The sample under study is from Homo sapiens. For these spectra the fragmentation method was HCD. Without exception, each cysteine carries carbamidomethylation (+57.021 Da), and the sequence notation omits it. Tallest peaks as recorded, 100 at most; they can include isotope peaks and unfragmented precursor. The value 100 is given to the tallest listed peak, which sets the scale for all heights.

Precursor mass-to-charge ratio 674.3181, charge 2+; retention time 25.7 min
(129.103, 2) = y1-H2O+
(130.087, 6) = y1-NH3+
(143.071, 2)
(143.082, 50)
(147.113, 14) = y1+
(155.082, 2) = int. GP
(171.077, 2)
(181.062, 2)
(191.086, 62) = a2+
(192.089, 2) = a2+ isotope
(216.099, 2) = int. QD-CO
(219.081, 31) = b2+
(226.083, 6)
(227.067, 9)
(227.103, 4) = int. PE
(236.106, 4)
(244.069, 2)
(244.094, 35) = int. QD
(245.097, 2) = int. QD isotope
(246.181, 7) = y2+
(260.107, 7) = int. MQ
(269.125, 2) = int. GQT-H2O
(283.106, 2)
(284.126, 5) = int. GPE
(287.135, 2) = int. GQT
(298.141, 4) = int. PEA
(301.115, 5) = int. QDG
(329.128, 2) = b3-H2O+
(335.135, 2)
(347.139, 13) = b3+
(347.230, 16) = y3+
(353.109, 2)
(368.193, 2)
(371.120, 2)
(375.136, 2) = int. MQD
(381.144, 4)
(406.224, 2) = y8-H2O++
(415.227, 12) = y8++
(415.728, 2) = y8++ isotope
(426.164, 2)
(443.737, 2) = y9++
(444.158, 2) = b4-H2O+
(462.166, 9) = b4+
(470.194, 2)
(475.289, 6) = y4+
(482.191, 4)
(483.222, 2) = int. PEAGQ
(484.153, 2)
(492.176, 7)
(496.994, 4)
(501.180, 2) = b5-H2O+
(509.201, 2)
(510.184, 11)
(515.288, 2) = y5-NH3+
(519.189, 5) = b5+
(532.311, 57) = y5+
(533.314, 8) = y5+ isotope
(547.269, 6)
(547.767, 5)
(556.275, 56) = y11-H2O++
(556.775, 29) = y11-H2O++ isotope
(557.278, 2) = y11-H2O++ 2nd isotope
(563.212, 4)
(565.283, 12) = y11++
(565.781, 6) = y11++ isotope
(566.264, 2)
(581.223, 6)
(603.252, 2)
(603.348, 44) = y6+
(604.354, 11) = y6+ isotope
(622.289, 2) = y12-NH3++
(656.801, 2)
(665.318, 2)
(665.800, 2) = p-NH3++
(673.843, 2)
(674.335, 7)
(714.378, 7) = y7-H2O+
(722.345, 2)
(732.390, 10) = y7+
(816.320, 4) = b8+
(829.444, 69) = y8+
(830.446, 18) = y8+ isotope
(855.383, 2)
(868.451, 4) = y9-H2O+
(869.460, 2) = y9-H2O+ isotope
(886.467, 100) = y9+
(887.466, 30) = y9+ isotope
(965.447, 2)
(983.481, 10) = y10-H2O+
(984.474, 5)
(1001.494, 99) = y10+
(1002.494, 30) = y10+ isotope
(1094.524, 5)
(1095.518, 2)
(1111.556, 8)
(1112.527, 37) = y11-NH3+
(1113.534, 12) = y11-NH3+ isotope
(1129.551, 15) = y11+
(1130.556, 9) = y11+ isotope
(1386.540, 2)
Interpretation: SMQDGPEAGQTVK
Confidence in the match: high
Modifications: none | Chemical formula: C54H90N16O22S | Theoretical neutral mass: 1346.6136 Da | Precursor error: +5.9 ppm | Matched intensity: 84% | Bonds covered: 11 of 12 | Protein: Bis(5'-adenosyl)-triphosphatase (FHIT, P49789) | Protein positions: 81-93 | Taxon: Homo sapiens | Precursor neutral mass: 1346.622 Da